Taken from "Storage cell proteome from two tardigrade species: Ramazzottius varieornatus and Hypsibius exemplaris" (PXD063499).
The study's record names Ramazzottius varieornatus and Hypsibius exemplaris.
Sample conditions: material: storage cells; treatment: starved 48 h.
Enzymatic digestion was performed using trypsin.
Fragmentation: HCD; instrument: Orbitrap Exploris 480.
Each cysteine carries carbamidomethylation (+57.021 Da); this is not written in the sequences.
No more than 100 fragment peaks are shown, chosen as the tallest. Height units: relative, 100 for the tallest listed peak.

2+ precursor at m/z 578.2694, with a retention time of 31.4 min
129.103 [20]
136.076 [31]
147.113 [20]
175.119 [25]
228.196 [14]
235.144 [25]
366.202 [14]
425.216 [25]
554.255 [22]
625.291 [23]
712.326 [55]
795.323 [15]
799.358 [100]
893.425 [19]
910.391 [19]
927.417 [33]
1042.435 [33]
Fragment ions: [(799.358, "y7"), (712.326, "y6"), (1042.435, "y9"), (927.417, "y8"), (136.076, "Imm-Y"), (425.216, "y3"), (175.119, "y1"), (625.291, "y5"), (554.255, "y4"), (910.391, "y8-NH3")]
Peptide call: LDQSSAEYSR 99%
Mods: none
Theoretical neutral mass: 1154.5204 Da
Matched intensity: 74%
Cleavages seen: 8 of 9
From protein: CDK5 regulatory subunit-associated protein 3 (RvY_07112-1, A0A1D1VAF7)
Location: 147-156
Precursor neutral mass: 1154.524 Da